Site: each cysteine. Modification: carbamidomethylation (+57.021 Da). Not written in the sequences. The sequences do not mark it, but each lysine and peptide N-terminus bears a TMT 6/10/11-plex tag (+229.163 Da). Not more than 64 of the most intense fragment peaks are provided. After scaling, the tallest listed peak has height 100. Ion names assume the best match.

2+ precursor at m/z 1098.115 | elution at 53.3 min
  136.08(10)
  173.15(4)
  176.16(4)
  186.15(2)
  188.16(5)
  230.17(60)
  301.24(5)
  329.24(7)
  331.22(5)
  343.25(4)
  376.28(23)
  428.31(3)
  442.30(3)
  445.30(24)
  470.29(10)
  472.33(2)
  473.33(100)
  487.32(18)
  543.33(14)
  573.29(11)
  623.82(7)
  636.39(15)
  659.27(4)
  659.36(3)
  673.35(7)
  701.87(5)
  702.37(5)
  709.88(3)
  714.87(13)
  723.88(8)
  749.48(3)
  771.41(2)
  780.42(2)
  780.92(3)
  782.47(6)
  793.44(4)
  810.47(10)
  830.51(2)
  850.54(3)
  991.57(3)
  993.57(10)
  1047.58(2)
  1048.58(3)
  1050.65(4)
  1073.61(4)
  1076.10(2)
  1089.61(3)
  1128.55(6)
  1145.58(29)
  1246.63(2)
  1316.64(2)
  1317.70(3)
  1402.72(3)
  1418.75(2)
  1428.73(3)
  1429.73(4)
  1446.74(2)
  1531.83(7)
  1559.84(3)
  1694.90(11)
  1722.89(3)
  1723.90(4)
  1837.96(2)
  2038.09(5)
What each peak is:
376.28  y1
473.33  y2
636.39  y3
749.48  y4
1050.65  y7
331.22  b1
487.32  b2
810.47  b5
1145.58  b8
573.29  b8(2+)
1246.63  b9
623.82  b9(2+)
673.35  b10(2+)
1446.74  b11
723.88  b11(2+)
1559.84  b12
780.42  b12(2+)
1722.89  b13
470.29  b2-NH3
793.44  b5-NH3
1128.55  b8-NH3
1428.73  b11-H2O
1429.73  b11-NH3
714.87  b11-H2O(2+)
771.41  b12-H2O(2+)
782.47  a5
1418.75  a11
1531.83  a12
1694.90  a13
659.27  int PPEGYD
136.08  imm(Y)
230.17  cleaved tag
780.92  b12(2+) iso1
1723.90  b13 iso1
Ranking:
* TRPPEGYDTVTLYPK 0.99
Modifications: only the fixed ones
Chemical formula: C95[13C]8H161N21[15N]2O29
Share of listed intensity explained: 74%
Cleavages seen: 10 of 14
Species: Mus musculus
Precursor neutral mass: 2194.215 Da
Residues the ladder does not order: P3-E5, G6-D8

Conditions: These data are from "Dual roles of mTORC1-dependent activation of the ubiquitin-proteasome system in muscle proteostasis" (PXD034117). Organism(s): Mus musculus. Conditions of this sample: material: skeletal muscle. Proteins were cut into peptides with trypsin. Spectra from Q Exactive HF.